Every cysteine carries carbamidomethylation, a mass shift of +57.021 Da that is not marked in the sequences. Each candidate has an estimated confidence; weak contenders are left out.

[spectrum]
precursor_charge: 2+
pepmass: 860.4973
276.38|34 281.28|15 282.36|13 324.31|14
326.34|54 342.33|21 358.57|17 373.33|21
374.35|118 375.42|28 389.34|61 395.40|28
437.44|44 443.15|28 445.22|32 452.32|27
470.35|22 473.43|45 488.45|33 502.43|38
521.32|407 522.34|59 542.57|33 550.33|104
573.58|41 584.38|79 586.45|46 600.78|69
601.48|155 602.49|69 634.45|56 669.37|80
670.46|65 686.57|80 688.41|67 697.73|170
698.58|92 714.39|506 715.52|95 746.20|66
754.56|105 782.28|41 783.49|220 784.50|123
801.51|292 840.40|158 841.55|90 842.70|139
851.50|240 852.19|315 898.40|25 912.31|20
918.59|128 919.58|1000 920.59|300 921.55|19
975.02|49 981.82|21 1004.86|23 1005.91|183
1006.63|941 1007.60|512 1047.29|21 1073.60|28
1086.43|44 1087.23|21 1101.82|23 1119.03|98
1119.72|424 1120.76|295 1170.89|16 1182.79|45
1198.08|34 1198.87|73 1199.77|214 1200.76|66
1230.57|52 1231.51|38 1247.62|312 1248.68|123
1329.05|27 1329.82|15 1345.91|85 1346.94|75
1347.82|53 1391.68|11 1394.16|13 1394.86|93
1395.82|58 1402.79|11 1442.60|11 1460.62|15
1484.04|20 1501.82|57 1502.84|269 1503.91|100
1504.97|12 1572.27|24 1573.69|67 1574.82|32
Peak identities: 374.35 = y4 | 521.32 = y5 +F | 634.45 = y6 +I | 919.58 = y9 +GPM | 1006.63 = y10 +S | 1119.72 = y11 +L | 1247.62 = y12 +Q | 1394.86 = y13 +F | 754.56 = y14++ +L | 326.34 = b3 +VLL | 473.43 = b4 +F | 601.48 = b5 +Q | 714.39 = b6 +L | 801.51 = b7 +S | 1199.77 = b11 | 1502.84 = b14 +FGV | 584.38 = b5-NH3 | 783.49 = b7-H2O | 1182.79 = b11-NH3 | 573.58 = a5 | 686.57 = a6 | 851.50 = precursor-H2O++ | 375.42 = y4 isotope | 522.34 = y5 isotope | 602.49 = b5 isotope | 715.52 = b6 isotope | 920.59 = y9 isotope | 1007.60 = y10 isotope | 1120.76 = y11 isotope | 1200.76 = b11 isotope | 1248.68 = y12 isotope | 1395.82 = y13 isotope | 1503.91 = b14 isotope
First choice: VLLFQLSGPMIFGVAK
Chance of being right: 0.99
Next best: none close
PTMs: none | Theoretical neutral mass: 1718.9793 Da | Mass error: +0.4 ppm | Intensity explained: 68% | Bond coverage: 10 of 15 | Order not shown by the fragments: V1-L2, G8-M10, G13-V14, A15-K16

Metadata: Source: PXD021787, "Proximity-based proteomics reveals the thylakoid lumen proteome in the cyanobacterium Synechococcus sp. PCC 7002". The study's record names Synechococcus sp. and Picosynechococcus sp. PCC 7002. Recorded for this sample: strain: PCC 7002; material: cells; medium: A+ medium, 37 °C, continuous light; treatment: biotin-phenol 2.5 mM 30 min then H2O2 10 mM 1 min (APEX2 labelling); extract: streptavidin enrichment of biotinylated proteins, on-bead trypsin digest. Cleaved with trypsin. Instrument = Q Exactive HF-X. Expect fragment mass errors of up to 0.5 m/z.